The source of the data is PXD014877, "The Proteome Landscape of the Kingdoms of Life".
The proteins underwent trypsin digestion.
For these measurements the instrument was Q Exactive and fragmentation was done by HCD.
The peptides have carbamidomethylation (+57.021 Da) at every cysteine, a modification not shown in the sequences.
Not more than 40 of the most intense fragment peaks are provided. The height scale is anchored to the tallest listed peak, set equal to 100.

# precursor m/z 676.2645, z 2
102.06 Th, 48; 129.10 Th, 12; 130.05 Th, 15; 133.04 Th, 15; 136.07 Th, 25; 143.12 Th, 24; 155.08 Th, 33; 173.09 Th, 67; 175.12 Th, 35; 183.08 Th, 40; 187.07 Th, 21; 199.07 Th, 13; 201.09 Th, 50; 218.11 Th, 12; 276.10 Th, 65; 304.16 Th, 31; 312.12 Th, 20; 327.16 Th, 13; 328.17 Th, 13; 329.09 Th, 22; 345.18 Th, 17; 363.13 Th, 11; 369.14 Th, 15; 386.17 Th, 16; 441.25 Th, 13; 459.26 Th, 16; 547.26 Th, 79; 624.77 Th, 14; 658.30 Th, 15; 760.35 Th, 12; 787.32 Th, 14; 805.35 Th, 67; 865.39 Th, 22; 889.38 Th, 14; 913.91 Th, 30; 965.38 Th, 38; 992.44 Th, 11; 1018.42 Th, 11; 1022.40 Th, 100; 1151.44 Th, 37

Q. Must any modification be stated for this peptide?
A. Nope.

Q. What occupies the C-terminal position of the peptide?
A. That is arginine (R).

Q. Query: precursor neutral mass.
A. 1350.514 Da, found by subtracting 1.00728 from the m/z and multiplying the difference by 2.

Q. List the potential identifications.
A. EAEGCEEGWER
Confidence in the match: firm, 99%

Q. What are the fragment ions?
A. a1 102.06; immonium C(cam) 133.04; a2 173.09; y1 175.12; b2-H2O 183.08; int EG 187.07; b2 201.09; y2 304.16; b3-H2O 312.12; b4-H2O 369.14; y4 547.26; y5-H2O 658.30; y6 805.35; y7 965.38; y8 1022.40; y9 1151.44

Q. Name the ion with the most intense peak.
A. The peak at m/z 1022.40 comes from y8, that is, the last 8 residues (GCEEGWER), charge 1+.

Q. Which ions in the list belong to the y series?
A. y1, y2, y4, y6, y7, y8 and y9.

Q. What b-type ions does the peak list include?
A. b2.